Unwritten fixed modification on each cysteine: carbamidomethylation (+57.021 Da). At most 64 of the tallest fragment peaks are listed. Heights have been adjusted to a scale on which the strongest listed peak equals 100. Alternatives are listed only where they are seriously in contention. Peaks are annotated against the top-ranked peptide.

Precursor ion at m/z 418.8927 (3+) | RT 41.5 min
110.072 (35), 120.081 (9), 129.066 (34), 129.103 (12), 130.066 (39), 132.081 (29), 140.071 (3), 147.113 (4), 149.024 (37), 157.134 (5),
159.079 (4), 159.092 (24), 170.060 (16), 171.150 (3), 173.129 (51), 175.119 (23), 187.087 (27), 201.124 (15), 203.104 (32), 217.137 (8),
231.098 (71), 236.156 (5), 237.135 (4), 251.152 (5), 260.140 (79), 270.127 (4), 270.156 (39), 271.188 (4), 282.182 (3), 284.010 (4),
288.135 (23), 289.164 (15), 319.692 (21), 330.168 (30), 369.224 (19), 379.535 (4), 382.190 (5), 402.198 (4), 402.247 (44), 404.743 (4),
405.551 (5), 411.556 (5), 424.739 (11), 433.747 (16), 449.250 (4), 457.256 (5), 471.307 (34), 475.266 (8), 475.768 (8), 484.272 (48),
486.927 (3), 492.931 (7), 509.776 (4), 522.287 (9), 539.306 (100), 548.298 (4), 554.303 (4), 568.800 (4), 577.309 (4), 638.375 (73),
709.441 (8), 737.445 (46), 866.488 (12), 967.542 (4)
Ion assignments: 175.119 is y_1 +R | 289.164 is y_2 +N | 402.247 is y_3 +I | 539.306 is y_4 +H | 270.156 is y_4++ | 638.375 is y_5 +V | 319.692 is y_5++ | 737.445 is y_6 +V | 369.224 is y_6++ | 866.488 is y_7 +E | 433.747 is y_7++ | 967.542 is y_8 +T | 484.272 is y_8++ | 577.309 is y_9++ +W | 288.135 is b_2 +TW | 424.739 is y_7-H2O++ | 475.266 is y_8-H2O++ | 568.800 is y_9-NH3++ | 270.127 is b_2-H2O | 260.140 is a_2 | 203.104 is internal TE-CO | 231.098 is internal TE | 237.135 is internal VH | 251.152 is internal HI | 330.168 is internal TEV | 110.072 is Imm-H | 159.092 is Imm-W | 475.768 is y_8-H2O++ isotope
Sequence: TWTEVVHINR
Confidence: confident, 99%
Not ruled out: none
Mods: none | Formula: C56H87N17O16 | Theoretical neutral mass: 1253.6517 Da | Bond coverage: 9 of 9 | Organism: Homo sapiens | Measured neutral mass: 1253.656 Da | Order not fixed by the main ion series: none

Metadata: Sample source (organism): Homo sapiens. Fragmentation was done with HCD.